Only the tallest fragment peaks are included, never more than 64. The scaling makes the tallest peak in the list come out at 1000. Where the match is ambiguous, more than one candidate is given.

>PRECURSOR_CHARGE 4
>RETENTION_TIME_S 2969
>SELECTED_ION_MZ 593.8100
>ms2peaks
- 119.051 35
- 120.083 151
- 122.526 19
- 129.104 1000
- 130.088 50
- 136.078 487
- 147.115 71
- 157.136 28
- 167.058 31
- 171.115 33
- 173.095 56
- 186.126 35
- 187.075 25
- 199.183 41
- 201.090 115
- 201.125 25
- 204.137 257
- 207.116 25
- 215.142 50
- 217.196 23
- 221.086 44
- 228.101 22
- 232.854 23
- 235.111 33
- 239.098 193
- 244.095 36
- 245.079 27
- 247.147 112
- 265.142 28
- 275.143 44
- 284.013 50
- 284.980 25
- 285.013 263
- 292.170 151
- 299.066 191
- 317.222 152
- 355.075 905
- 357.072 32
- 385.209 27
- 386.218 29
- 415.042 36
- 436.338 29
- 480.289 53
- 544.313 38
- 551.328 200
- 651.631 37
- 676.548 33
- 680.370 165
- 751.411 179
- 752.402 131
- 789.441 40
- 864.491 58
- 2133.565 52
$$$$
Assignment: EEVSSM(ox)VLTKMKEIAEAYLGK
Chance of being right: 50%
Runners-up: EEVSSMVLTKM(ox)KEIAEAYLGK 40%
These differ only in where the modification sits.
From protein: Heat shock cognate 71 kDa protein (HSPA8, P11142); Observed mass: 2371.211 Da
Fragment matches under the best match:
- 129.10: y1-H2O
- 130.09: y1-NH3
- 136.08: Y immonium
- 147.12: y1
- 186.13: y2-H2O
- 204.14: y2
- 317.22: y3
- 480.29: y4
- 551.33: y5
- 680.37: y6
- 751.41: y7
- 789.44: y14-NH3(2+)
- 864.49: y8

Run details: Species: Homo sapiens. Ions fragmented via HCD.